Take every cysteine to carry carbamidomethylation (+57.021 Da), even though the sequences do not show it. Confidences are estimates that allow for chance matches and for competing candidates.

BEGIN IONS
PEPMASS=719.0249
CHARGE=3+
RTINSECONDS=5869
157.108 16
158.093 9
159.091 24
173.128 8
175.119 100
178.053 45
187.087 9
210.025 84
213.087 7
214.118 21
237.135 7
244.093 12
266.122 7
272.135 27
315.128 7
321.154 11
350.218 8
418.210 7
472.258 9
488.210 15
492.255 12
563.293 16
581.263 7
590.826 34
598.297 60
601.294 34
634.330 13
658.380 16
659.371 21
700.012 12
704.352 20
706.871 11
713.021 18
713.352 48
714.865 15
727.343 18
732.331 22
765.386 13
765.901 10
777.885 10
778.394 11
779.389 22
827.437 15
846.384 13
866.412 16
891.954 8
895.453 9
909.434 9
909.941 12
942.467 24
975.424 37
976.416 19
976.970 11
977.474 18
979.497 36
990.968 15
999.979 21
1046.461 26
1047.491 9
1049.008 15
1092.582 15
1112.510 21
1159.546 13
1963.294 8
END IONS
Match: RDTVEMNEAILREPYYR
Assignment confidence: 0.99
PTMs: none | Formula: C93H147N27O30S | Calculated mass: 2154.0528 Da | Error: +0.0 ppm | Explained intensity: 60% | Bonds covered: 14 of 16 | Source protein: Uncharacterized protein (LtaPh_0508800, A0A640K953) | Location: 34-50 | Protein's organism: Leishmania tarentolae | Order not shown by the fragments: L11-R12, P14-Y15
Marked peaks: y1 at 175.119, y4 at 598.297, precursor-NH3^3 at 713.352, b8 at 975.424, y7-NH3 at 979.497, b5 at 601.294, y9^2 at 590.826, b2 at 272.135, b9 at 1046.461, y15^2 at 942.467, b13^2 at 779.389, b6 at 732.331, y16^2 at 999.979, precursor-H2O^3 at 713.021, y5 at 727.343, y1-H2O at 157.108, y6-NH3 at 866.412, b8^2 at 488.210, b12^2 at 714.865, b16^2 at 990.968, y8-NH3 at 1092.582, b10 at 1159.546, b7 at 846.384, b15^2 13C at 909.941, int NE at 244.093, y12^2 13C at 778.394, y2-NH3 at 321.154, y12^2 at 777.885, b4 at 472.258, b15^2 at 909.434, y1-NH3 at 158.093, y14^2 at 891.954, int NEA at 315.128, y4-NH3 at 581.263

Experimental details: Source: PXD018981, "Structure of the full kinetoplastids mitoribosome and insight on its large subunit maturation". Species in the dataset: Leishmania tarentolae and Trypanosoma cruzi cruzi. Enzyme used for proteolysis: trypsin. The instrument used was Q Exactive.